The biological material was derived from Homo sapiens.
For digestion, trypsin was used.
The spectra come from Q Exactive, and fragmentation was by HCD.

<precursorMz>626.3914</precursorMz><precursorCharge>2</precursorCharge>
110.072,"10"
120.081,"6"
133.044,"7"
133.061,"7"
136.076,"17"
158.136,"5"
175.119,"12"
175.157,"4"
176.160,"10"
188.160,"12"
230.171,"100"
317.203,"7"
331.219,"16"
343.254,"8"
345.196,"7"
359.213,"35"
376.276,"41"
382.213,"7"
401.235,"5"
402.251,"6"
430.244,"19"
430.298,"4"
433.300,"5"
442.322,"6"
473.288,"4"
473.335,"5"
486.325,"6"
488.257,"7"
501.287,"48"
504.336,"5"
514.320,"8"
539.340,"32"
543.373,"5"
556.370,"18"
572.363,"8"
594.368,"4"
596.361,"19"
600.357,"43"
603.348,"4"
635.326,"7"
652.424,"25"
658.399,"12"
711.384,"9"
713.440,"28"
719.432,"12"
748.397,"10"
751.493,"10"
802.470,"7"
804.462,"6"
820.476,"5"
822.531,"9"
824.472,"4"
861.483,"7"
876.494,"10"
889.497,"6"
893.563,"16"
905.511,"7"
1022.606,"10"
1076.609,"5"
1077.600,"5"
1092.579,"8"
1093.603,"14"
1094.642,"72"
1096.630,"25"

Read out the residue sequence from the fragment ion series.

The neutral mass of the precursor (m/z 626.3914, 2+) is 1250.768 Da.

The y ions, taken from the C-terminus, build up from water plus a proton (19.018):
y1 376.276: +357.258 = K(+229.16)
y2 539.340: +163.064 = Y
y3 652.424: +113.084 = L/I
y4 751.493: +99.069 = V
y5 822.531: +71.038 = A
y6 893.563: +71.032 = A
From the final y ion to the full peptide (MH+): 358.21 = E with the terminal +229.16

b series from the N-terminal end, starting value H+ (1.007):
b1 359.213: +358.206 = E with the terminal +229.16
b3 501.287: +142.074 = perhaps A + A
b4 600.357: +99.070 = V
b5 713.440: +113.083 = L/I
Gap between the last b ion and the whole peptide (MH+, less water): 520.32 = a gap consistent with K(+229.16) + Y

This spectrum was matched to [+229.1629]-EAAVLYK[+229.1629], which has a computed mass of 1250.764 Da. Note that the steps do not separate L from I.

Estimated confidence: 99%
Matched peaks:
376.28 y_1
539.34 y_2
652.42 y_3
751.49 y_4
822.53 y_5
893.56 y_6
359.21 b_1
501.29 b_3
600.36 b_4
713.44 b_5
331.22 a_1
402.25 a_2
473.29 a_3
572.36 a_4
136.08 imm. Y
230.17 cleaved tag